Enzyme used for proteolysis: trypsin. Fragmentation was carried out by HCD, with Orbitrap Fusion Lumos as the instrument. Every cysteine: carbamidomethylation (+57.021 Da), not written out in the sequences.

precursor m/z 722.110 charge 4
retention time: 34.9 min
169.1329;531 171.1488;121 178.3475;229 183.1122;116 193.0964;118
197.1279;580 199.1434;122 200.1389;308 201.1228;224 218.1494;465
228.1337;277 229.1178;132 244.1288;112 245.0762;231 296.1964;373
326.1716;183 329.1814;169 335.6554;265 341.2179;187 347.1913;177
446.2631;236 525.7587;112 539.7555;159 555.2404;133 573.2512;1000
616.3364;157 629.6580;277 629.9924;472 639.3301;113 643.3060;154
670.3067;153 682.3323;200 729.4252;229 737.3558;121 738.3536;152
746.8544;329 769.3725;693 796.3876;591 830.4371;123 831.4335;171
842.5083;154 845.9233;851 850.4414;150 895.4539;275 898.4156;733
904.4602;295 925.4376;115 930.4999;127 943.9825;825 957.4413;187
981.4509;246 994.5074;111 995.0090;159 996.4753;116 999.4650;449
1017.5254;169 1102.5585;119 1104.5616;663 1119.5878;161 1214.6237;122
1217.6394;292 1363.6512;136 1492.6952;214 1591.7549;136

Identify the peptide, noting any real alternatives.
1. KDEEAPVETPVVVEDESKTEEVVEAK: firm, 99%

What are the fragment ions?
- 218.1494: y2
- 347.1913: y3
- 446.2631: y4
- 904.4602: y8
- 1119.5878: y10
- 1363.6512: y12
- 682.3323: y12^2
- 1492.6952: y13
- 746.8544: y13^2
- 1591.7549: y14
- 796.3876: y14^2
- 845.9233: y15^2
- 895.4539: y16^2
- 943.9825: y17^2
- 629.6580: y17^3
- 994.5074: y18^2
- 244.1288: b2
- 573.2512: b5
- 670.3067: b6
- 335.6554: b6^2
- 769.3725: b7
- 898.4156: b8
- 999.4650: b9
- 200.1389: y2-H2O
- 201.1228: y2-NH3
- 329.1814: y3-H2O
- 1102.5585: y10-NH3
- 555.2404: b5-H2O
- 981.4509: b9-H2O
- 539.7555: b10-H2O^2
- 169.1329: PV-CO internal
- 171.1488: VV-CO internal
- 197.1279: PV internal
- 199.1434: VV internal
- 229.1178: VE internal
- 245.0762: DE internal
- 296.1964: PVV internal
- 326.1716: PVE internal
- 639.3301: PVVVED internal
- 629.9924: y17^3 M+1
- 995.0090: y18^2 M+1

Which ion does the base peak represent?
m/z 573.2512 is due to b5, that is, the first 5 residues (KDEEA), charge 1+.

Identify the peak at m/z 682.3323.
What appears at m/z 682.3323 is y12^2, namely the last 12 residues (DESKTEEVVEAK), charge 2+.